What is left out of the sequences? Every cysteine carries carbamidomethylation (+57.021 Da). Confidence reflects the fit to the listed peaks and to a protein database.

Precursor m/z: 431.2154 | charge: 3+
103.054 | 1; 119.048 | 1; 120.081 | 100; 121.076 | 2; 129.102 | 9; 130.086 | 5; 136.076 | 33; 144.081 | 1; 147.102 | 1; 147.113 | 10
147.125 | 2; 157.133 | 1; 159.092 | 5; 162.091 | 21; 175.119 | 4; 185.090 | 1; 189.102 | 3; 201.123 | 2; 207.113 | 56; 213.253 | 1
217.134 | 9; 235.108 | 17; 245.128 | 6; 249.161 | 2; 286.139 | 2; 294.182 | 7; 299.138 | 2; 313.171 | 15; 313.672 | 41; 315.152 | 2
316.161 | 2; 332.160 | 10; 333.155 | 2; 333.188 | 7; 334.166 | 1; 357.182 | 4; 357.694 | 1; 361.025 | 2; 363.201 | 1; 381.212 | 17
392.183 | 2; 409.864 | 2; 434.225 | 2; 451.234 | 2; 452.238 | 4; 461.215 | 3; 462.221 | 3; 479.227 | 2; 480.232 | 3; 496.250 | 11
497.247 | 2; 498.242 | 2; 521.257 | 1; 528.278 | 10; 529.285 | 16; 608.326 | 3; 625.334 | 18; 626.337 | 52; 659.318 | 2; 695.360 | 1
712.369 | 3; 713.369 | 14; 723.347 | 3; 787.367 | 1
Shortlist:
1) YLDLGAYYSAR	90%
Chemical formula: C60H86N14O18 | Theoretical neutral mass: 1290.6245 Da | Error: -0.1 ppm | Source protein: NADH dehydrogenase [ubiquinone] 1 beta subcomplex subunit 10 (Ndufb10, Q9DCS9) | Position in protein: 143-153 | Neutral mass: 1290.624 Da | Order not fixed by the main ion series: Y1-D3, G5-A6, S9-A10
Labelled peaks: 136.076 -> imm(Y), 496.250 -> y4, 333.188 -> y3, 175.119 -> y1, 479.227 -> y4-NH3, 659.318 -> y5, 392.183 -> b3, 316.161 -> y3-NH3, 249.161 -> a2, 787.367 -> y7
Looks chimeric with: FSPFSFK/2 at m/z 430.22, with 147.113 -> y1, 235.108 -> b2, 294.182 -> y2, 332.160 -> b3, 381.212 -> y3, 528.278 -> y4, 625.334 -> y5, 712.369 -> y6

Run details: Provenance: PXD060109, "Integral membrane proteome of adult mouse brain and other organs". The sample material stems from Mus musculus. Conditions of this sample: genotype: wild type; material: kidney; extract: integral membrane fraction (carbonate-extracted); time: adult. The protease used was trypsin.